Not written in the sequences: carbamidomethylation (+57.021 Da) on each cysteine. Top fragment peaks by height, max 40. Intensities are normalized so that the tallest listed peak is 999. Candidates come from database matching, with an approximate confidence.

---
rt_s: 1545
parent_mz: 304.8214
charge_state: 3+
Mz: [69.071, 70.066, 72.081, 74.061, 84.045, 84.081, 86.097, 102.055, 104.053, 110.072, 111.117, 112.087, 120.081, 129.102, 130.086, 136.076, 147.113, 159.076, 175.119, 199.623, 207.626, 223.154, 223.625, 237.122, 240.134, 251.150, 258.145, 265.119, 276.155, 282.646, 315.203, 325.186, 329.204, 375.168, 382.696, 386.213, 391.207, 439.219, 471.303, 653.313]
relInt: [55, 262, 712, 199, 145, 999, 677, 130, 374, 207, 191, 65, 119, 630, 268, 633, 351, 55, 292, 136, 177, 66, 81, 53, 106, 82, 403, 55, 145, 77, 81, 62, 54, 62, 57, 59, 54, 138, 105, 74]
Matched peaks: 147.11 y1+ +K; 74.06 y1++; 276.16 y2+ +E; 439.22 y3+ +Y; 653.31 y5+ +DV; 391.21 y6++ +K; 375.17 b3+ +MKD; 129.10 y1-H2O+; 130.09 y1-NH3+; 258.15 y2-H2O+; 382.70 y6-NH3++; 72.08 imm V; 84.05 imm E-H2O; 84.08 imm K-NH3; 102.06 imm E; 104.05 imm M; 136.08 imm Y
Best match: MKDVYEK
Match confidence: secure, 99%
Mods: none | Mass error: +0.1 ppm | Share of listed intensity explained: 63% | Bonds covered: 6 of 6 | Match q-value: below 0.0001

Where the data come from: organism=Mus musculus. Sample conditions: strain: Pkd1 flox/flox; Pax8rtTA; TetOCre; material: primary kidney cell culture; extract: anti-Anks3 immunoprecipitate, 75 kDa gel band. Digestion was done with trypsin. The spectra were recorded on Q Exactive Plus.